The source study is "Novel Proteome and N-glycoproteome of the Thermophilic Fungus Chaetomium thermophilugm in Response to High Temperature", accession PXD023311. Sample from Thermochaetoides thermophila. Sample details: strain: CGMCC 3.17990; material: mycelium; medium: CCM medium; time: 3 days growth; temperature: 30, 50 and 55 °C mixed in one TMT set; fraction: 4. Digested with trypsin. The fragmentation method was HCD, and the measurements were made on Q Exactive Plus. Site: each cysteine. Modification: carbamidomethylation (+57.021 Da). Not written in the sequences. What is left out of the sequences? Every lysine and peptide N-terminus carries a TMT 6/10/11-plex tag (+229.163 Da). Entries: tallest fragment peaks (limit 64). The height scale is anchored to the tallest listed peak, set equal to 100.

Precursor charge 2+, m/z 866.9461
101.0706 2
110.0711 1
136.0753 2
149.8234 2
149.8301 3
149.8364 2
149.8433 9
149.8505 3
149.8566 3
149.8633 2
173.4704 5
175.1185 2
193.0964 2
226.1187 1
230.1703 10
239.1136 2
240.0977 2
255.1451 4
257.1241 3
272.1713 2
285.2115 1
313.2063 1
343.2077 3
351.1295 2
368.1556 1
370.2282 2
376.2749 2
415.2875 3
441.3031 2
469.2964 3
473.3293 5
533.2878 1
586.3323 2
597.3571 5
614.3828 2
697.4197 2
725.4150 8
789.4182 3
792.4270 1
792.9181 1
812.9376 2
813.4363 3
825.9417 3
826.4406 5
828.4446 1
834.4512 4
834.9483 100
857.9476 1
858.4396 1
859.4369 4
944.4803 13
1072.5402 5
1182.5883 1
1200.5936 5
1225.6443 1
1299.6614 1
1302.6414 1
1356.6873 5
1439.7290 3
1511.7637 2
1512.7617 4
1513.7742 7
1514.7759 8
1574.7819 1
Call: M(ox)GVQQPSSSAATAPR [confident]
Molecular formula: C68[13C]4H122N21[15N]O25S
Theoretical neutral mass: 1731.8777 Da
Protein: Putative oxysterol binding protein (CTHT_0051110, G0SDA8)
Location: 543-557
Neutral mass: 1731.878 Da
Annotated peaks:
m/z 101.07: immonium Q
m/z 175.12: y1
m/z 230.17: cleaved tag
m/z 255.15: y2-NH3
m/z 272.17: y2
m/z 343.21: y3
m/z 370.23: b2-CH4SO
m/z 469.30: b3-CH4SO
m/z 533.29: b3
m/z 586.33: y6
m/z 597.36: b4-CH4SO
m/z 725.42: b5-CH4SO
m/z 789.42: b5
m/z 834.95: precursor-CH4SO++
m/z 857.95: precursor-H2O++
m/z 858.44: precursor-NH3++
m/z 944.48: y10
m/z 1072.54: y11
m/z 1182.59: y12-H2O
m/z 1200.59: y12
m/z 1299.66: y13
m/z 1356.69: y14